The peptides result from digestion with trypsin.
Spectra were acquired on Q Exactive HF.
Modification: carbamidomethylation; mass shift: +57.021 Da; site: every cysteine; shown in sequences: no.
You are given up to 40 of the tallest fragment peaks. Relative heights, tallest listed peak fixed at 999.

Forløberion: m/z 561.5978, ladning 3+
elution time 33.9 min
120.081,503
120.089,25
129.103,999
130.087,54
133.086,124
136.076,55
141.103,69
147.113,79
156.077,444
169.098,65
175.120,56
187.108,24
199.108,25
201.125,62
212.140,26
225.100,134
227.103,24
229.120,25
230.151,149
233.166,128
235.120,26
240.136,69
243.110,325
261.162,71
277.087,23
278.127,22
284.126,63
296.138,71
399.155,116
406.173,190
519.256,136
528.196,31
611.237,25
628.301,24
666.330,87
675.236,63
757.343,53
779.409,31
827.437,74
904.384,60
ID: TKPADDEM(+15.99)LFIYSH
Posterior probability: 0.99
Modifications: oxidation on M8 | Molecular formula: C75H111N17O25S | Precursor mass error: +3.4 ppm | Intensity explained: 61% | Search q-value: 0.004
Interpreted peaks: imm. F 120.081, imm. Y 136.076, internal-PA-CO 141.103, y(1) 156.077, internal-PA 169.098, b(2)-H2O 212.140, y(2)-H2O 225.100, b(2) 230.151, internal-LF-CO 233.166, y(2) 243.110, internal-LF 261.162, internal-EM(+15.99) 277.087, internal-PAD 284.126, internal-PADD 399.155, y(3) 406.173, y(4) 519.256, internal-PADDE 528.196, b(6) 628.301, y(5) 666.330, internal-PADDEM(+15.99) 675.236, b(7) 757.343, y(6) 779.409, b(8) 904.384